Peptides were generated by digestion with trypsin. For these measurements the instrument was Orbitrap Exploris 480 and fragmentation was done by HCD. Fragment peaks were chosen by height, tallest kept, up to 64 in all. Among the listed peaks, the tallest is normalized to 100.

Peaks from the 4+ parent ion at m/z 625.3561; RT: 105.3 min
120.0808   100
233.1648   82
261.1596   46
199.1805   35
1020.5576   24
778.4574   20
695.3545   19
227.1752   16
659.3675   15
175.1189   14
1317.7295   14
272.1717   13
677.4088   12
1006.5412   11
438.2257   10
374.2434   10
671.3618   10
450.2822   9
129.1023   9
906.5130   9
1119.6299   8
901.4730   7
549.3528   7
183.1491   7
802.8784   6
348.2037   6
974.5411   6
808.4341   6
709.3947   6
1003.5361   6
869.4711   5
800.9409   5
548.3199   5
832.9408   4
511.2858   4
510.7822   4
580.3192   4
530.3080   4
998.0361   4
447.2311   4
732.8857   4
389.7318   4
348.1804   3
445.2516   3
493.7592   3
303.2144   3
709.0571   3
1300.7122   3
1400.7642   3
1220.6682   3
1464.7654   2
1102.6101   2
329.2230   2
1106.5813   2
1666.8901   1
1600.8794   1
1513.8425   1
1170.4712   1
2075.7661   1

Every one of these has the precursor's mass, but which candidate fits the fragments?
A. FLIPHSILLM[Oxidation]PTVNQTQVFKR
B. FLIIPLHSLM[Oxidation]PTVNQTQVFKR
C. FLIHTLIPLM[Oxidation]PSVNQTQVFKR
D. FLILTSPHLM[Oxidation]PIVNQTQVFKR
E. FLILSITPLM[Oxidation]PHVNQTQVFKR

B: FLIIPLHSLM[Oxidation]PTVNQTQVFKR.

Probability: 0.99
Fragment assignments: [(120.08, "imm(F)"), (175.12, "y1"), (199.18, "int LI-CO"), (227.18, "int LI"), (233.16, "a2"), (261.16, "b2"), (303.21, "y2"), (348.20, "int PLH"), (374.24, "b3"), (389.73, "y6++"), (445.25, "y7-NH3++"), (450.28, "y3"), (510.78, "y8++"), (511.29, "y8++ iso1"), (548.32, "int PLHSL"), (549.35, "y4"), (659.37, "y11++"), (671.36, "y17+++"), (677.41, "y5"), (695.35, "int PLHSLM[Oxidation]"), (709.06, "y18+++"), (709.39, "y18+++ iso1"), (732.89, "y12++"), (778.46, "y6"), (800.94, "y14-CH4SO++"), (832.94, "y14++"), (869.47, "y15-CH4SO++"), (901.47, "y15++"), (906.51, "y7"), (974.54, "y17-CH4SO++"), (998.04, "y17-NH3++"), (1003.54, "y8-NH3"), (1006.54, "y17++"), (1020.56, "y8"), (1102.61, "y9-NH3"), (1119.63, "y9"), (1220.67, "y10"), (1317.73, "y11"), (1400.76, "y12-CH4SO"), (1464.77, "y12"), (1513.84, "y13-CH4SO"), (1600.88, "y14-CH4SO")]